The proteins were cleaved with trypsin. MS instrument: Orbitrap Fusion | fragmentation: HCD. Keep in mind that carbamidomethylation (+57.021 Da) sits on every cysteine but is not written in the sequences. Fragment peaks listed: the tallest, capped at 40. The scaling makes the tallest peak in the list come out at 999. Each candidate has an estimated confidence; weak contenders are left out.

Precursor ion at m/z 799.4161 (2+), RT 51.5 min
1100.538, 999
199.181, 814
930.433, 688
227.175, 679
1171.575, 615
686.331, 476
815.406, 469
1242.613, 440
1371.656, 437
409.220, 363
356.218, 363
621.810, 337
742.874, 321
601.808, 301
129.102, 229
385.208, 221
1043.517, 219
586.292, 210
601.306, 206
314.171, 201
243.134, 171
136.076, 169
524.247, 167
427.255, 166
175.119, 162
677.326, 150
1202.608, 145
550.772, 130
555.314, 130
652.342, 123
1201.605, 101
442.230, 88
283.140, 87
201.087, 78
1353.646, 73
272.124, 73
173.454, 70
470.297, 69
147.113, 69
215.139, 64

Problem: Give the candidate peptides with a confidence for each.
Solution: ILEAAGIDYKDFSR [0.99]

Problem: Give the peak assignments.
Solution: 1100.538 y9 | 199.181 a2 | 930.433 y7 | 227.175 b2 | 1171.575 y10 | 686.331 y12^2 | 815.406 y6 | 1242.613 y11 | 1371.656 y12 | 409.220 y3 | 356.218 b3 | 621.810 y11^2 | 742.874 y13^2 | 385.208 internal LEAA | 1043.517 y8 | 586.292 y10^2 | 314.171 internal LEA | 243.134 internal LE | 136.076 Imm-Y | 524.247 y4 | 427.255 b4 | 175.119 y1 | 677.326 y12-H2O^2 | 550.772 y9^2 | 555.314 b6 | 652.342 y5 | 201.087 internal EA | 1353.646 y12-H2O | 272.124 internal EAA | 215.139 internal LE-CO

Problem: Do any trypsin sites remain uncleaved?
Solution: Missed after K10; count 1.

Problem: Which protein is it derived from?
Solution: TRAP transporter solute receptor (SMUL_0981, A0AA86DXN7, Sulfurospirillum multivorans), residues 152 to 165.

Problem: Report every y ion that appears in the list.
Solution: y1, y3, y4, y5, y6, y7, y8, y9, y10, y11, y12 and y13.